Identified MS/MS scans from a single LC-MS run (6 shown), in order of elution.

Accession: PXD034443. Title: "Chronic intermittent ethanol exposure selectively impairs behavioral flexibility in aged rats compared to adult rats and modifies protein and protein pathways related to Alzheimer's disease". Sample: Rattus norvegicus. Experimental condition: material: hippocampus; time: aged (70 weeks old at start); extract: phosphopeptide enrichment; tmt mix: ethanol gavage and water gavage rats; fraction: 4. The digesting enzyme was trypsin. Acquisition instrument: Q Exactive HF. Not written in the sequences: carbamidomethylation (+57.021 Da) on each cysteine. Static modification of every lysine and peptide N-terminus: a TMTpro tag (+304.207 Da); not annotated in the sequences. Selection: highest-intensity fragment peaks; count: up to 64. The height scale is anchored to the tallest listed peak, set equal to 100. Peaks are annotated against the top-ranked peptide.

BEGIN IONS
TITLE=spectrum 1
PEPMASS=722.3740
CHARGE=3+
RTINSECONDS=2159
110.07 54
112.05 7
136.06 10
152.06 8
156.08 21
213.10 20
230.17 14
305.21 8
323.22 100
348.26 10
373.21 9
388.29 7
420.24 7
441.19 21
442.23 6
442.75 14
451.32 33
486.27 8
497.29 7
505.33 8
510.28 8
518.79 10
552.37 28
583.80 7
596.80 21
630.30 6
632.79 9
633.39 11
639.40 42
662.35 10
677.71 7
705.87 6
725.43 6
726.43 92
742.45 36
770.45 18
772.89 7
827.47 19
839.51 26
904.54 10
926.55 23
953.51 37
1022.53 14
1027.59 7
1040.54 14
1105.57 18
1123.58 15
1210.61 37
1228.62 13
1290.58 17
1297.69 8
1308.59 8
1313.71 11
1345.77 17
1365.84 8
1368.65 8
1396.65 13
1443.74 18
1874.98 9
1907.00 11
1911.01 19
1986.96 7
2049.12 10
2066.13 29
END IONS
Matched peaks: y1 +K at 451.32 | y2 +T at 552.37 | y3 +S at 639.40 | y4 +S at 726.43 | y5 +L at 839.51 | y6 +S at 926.55 | y7 +T at 1027.59 | b2 +IS at 505.33 | b3 +Q at 633.39 | b4 +H at 770.45 | b5 +G at 827.47 | b6++ +G at 442.75 | b7++ +S at 486.27 | y11-H3PO4 at 1297.69 | b7-H2O at 953.51 | b8-H3PO4 at 1040.54 | b10-H3PO4 at 1228.62 | b10-H2O at 1308.59 | a4 at 742.45 | imm. H at 110.07 | tag ion at 305.21
Match: ISQHGGSS[Phospho]TSLSSTK (0.85); ISQHGGS[Phospho]STSLSSTK (0.10)
The doubt is over which residue is modified.
Modified residues: phosphorylation on S8
Protein's organism: Rattus norvegicus

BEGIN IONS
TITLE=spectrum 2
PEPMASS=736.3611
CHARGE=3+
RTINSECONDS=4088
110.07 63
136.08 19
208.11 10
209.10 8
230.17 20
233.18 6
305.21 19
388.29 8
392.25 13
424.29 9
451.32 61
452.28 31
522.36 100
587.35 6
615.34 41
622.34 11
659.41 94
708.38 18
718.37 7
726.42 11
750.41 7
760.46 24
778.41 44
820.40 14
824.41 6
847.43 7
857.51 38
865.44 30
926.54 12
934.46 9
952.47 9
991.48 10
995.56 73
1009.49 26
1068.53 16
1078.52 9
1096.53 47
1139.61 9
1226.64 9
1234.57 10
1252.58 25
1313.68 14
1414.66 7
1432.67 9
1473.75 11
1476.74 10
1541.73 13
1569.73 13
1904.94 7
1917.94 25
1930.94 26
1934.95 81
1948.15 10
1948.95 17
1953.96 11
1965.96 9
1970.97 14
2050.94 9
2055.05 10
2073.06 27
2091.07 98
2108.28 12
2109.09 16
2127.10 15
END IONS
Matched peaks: y1 +K at 451.32 | y2 +A at 522.36 | y3 +H at 659.41 | y4 +T at 760.46 | y5 +P at 857.51 | b1 +F at 452.28 | b2 +Y at 615.34 | b3 +Y at 778.41 | b4 +S at 865.44 | b5 +S at 952.47 | b6 +G at 1009.49 | b7 +S at 1096.53 | y6-H3PO4 at 926.54 | b4-H2O at 847.43 | b5-H2O at 934.46 | b6-H2O at 991.48 | b7-H2O at 1078.52 | b9-H3PO4 at 1252.58 | a1 at 424.29 | a2 at 587.35 | a3 at 750.41 | a7 at 1068.53 | int HA at 209.10 | imm. H at 110.07 | imm. Y at 136.08 | tag ion at 305.21
Match: FYYSSGSSS[Phospho]PTHAK (0.95)
Modified residues: phosphorylation on S9
Protein's organism: Rattus norvegicus

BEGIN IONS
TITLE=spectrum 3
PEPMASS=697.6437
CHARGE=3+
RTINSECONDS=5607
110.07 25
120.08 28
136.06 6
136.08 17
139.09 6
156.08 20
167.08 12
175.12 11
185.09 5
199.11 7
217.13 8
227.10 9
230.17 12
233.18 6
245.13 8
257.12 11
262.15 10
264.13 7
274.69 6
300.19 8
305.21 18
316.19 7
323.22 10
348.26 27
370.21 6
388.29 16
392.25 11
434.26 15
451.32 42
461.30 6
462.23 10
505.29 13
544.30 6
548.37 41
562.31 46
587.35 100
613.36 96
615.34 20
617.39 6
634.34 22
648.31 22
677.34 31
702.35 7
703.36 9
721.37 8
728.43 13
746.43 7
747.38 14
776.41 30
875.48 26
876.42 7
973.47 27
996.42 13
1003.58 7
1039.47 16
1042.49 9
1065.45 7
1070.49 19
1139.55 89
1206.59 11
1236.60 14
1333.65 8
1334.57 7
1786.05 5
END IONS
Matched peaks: y1 +R at 175.12 | y2 +S at 262.15 | y4 +AE at 462.23 | y5 +W at 648.31 | y6 +V at 747.38 | y7 +E at 876.42 | y8 +P at 973.47 | y11 +PPS[Phospho] at 1334.57 | b1 +S at 392.25 | y9-H3PO4 at 1042.49 | y10-H3PO4 at 1139.55 | y11-H3PO4 at 1236.60 | y12-H3PO4 at 1333.65 | b3-H3PO4 at 562.31 | tag ion at 305.21
Match: STS[Phospho]PPPS[Phospho]PEVWAESR (0.90); ST[Phospho]SPPPS[Phospho]PEVWAESR (0.10)
The doubt is over which residue is modified.
Modified residues: phosphorylation on S3 and phosphorylation on S7

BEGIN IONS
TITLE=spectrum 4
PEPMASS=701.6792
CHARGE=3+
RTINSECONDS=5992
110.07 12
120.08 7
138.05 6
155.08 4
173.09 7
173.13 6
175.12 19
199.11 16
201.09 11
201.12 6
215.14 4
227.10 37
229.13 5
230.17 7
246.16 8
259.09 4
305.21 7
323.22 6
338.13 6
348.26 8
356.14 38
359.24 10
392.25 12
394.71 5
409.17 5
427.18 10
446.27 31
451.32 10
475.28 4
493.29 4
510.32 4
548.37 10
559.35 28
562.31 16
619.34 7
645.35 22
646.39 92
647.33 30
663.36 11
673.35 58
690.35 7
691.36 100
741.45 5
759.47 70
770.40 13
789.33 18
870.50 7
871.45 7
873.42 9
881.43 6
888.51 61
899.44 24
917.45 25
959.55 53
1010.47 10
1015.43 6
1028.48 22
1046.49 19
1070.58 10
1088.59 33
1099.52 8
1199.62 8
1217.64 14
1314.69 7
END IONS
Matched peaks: y1 +R at 175.12 | y2 +A at 246.16 | y3 +L at 359.24 | y4 +S at 446.27 | y5 +L at 559.35 | y6 +S at 646.39 | y7 +L at 759.47 | y8 +E at 888.51 | y9 +A at 959.55 | y10 +E at 1088.59 | y11 +E at 1217.64 | y12 +P at 1314.69 | b1 +S at 392.25 | b2 +T at 493.29 | b4 +S[Phospho]E at 789.33 | b6 +PE at 1015.43 | y2-NH3 at 229.13 | y7-H2O at 741.45 | y8-H2O at 870.50 | y10-H2O at 1070.58 | y11-H2O at 1199.62 | b2-H2O at 475.28 | b3-H3PO4 at 562.31 | b4-H3PO4 at 691.36 | b6-H3PO4 at 917.45 | b7-H3PO4 at 1046.49 | int EA-CO at 173.09 | int LS-CO at 173.13 | int EP-CO at 199.11 | int EA at 201.09 | int LS at 201.12 | int EP at 227.10 | int EE at 259.09 | int EPE-H2O at 338.13 | int EPE at 356.14 | int PEEA at 427.18 | tag ion at 305.21
Match: STS[Phospho]EPEEAELSLSLAR (0.95)
Modified residues: phosphorylation on S3
Protein's organism: Rattus norvegicus

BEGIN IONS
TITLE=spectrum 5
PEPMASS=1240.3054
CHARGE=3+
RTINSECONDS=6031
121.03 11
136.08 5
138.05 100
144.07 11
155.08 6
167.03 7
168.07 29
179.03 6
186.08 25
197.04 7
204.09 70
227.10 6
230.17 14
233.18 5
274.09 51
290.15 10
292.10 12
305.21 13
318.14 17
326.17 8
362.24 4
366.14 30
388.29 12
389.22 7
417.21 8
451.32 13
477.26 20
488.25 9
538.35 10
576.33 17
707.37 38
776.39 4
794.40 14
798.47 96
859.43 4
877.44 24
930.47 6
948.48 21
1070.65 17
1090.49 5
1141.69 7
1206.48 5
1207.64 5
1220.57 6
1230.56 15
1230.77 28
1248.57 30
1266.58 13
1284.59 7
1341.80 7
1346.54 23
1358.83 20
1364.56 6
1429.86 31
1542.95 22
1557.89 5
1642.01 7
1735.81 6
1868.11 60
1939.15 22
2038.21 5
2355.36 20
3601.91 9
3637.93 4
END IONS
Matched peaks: y1 +K at 451.32 | y2 +S at 538.35 | y4 +PY at 798.47 | y5 +K at 1230.77 | y6 +Q at 1358.83 | y7 +A at 1429.86 | y8 +L at 1542.95 | y9 +V at 1642.01 | y11 +PE at 1868.11 | y12 +A at 1939.15 | y13 +V at 2038.21 | y16 +PGY at 2355.36 | b1 +G at 362.24 | b2 +D at 477.26 | b3 +V at 576.33 | b4 +M at 707.37 | b5 +S at 794.40 | b8 +T[Phospho]AC at 1206.48 | b10 +GT at 1364.56 | y6-NH3 at 1341.80 | b5-H2O at 776.39 | b6-H3PO4 at 877.44 | b7-H3PO4 at 948.48 | b10-H3PO4 at 1266.58 | b10-H2O at 1346.54 | prec-H3PO4+++ at 1207.64 | int PG at 155.08 | int PE at 227.10 | int PGY at 318.14 | int PEV at 326.17 | int PGYV at 417.21 | int PGYVA at 488.25 | imm. Y at 136.08 | tag ion at 305.21
Match: GDVMST[Phospho]ACGTPGYVAPEVLAQKPYSK (0.95)
Modified residues: phosphorylation on T6
Protein's organism: Rattus norvegicus

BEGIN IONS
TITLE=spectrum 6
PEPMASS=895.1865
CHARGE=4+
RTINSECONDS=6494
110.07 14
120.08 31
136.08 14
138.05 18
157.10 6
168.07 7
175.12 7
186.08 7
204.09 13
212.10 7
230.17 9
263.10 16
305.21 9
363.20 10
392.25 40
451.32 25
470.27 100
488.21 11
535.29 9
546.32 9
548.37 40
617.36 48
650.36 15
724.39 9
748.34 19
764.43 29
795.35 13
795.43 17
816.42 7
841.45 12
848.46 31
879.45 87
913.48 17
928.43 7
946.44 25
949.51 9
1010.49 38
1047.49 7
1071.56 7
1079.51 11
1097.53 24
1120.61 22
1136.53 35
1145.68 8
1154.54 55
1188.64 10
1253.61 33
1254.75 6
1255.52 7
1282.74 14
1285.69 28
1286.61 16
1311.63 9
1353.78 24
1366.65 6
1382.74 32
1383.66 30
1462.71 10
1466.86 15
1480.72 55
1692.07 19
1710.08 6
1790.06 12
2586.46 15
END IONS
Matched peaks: y1 +R at 175.12 | y4 +PPT at 470.27 | y6 +PT[Phospho] at 748.34 | y8 +PT at 946.44 | y9 +T at 1047.49 | y12 +PAA at 1286.61 | y13 +P at 1383.66 | y14 +P at 1480.72 | b1 +S at 392.25 | b3 +PG at 546.32 | b4 +A at 617.36 | b5 +F at 764.43 | b6 +D at 879.45 | b7 +M at 1010.49 | b8 +S at 1097.53 | b9 +G at 1154.54 | b10 +V at 1253.61 | y6-H3PO4 at 650.36 | y8-H3PO4 at 848.46 | y8-H2O at 928.43 | y9-H3PO4 at 949.51 | y12-H3PO4 at 1188.64 | y13-H3PO4 at 1285.69 | y14-H3PO4 at 1382.74 | y14-H2O at 1462.71 | b8-H2O at 1079.51 | b9-H2O at 1136.53 | int GV at 157.10 | int FD at 263.10 | int PPPA at 363.20 | int PGAFD at 488.21 | int PPPAAT at 535.29 | imm. F at 120.08 | tag ion at 305.21
Match: SPGAFDMSGVGGSLAESVGSPPPAATPTPT[Phospho]PPTR (0.99)
Modified residues: phosphorylation on T30
Protein's organism: Rattus norvegicus